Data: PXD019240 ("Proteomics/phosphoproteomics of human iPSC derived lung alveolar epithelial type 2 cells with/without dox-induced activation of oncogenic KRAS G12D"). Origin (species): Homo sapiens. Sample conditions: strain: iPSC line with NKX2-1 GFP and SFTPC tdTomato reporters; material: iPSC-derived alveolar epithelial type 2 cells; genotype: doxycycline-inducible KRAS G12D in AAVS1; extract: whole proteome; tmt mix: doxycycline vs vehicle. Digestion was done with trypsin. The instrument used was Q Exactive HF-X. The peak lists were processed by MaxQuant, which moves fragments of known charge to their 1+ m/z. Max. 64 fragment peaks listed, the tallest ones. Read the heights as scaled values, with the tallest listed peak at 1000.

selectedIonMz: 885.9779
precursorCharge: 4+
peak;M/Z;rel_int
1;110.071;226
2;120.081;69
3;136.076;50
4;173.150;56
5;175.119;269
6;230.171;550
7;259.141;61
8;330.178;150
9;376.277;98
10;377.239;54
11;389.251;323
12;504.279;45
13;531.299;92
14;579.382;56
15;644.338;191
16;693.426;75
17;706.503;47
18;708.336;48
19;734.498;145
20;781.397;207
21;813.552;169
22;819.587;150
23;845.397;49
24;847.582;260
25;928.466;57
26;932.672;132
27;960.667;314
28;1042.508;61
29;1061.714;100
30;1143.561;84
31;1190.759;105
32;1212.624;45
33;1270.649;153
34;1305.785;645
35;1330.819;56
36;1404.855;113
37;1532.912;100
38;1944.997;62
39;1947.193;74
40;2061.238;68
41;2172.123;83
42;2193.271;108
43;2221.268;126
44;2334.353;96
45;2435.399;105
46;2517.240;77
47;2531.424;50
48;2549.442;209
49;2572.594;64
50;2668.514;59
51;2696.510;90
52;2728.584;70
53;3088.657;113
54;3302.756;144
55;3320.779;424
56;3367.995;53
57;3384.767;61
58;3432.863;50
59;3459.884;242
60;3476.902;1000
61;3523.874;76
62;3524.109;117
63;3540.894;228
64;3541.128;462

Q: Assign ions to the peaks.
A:
175.119 y1+
389.251 y3+
504.279 y4+
708.336 y6+
845.397 y7+
377.239 b1+
734.498 b2+
847.582 b3+
960.667 b4+
1061.714 b5+
1190.759 b6+
1305.785 b7+
1404.855 b8+
1532.912 b9+
1947.193 b11+
2061.238 b12+
2221.268 b13+
2334.353 b14+
2435.399 b15+
2549.442 b16+
2696.510 b17+
259.141 y2-NH3+
644.338 y6-CH4SO+
781.397 y7-CH4SO+
928.466 y8-CH4SO+
1042.508 y9-CH4SO+
1143.561 y10-CH4SO+
1944.997 y15-CH4SO+
2172.123 y17-CH4SO+
2517.240 y20-CH4SO+
2531.424 b16-H2O+
3088.657 b21-CH4SO+
706.503 a2+
819.587 a3+
932.672 a4+
2193.271 a13+
2668.514 a17+
3540.894 precursor+
110.071 imm(H)
120.081 imm(F)
230.171 intact tag

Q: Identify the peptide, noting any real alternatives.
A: [TMT6plex]-FK[TMT6plex]LITEDVQGK[TMT6plex]NC[Carbamidomethyl]LTNFHGM[Oxidation]DLTR (confidence 0.99)

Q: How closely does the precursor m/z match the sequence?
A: Expected m/z 885.9782; deviation -0.3 ppm.

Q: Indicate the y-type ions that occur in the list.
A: y1, y3, y4, y6 and y7.

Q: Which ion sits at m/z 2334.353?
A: m/z 2334.353 is assigned as b14+, that is, the first 14 residues (FKLITEDVQGKNCL), charge 1+.

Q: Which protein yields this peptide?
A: Small ribosomal subunit protein eS1 (RPS3A, P61247), residues 84 to 107.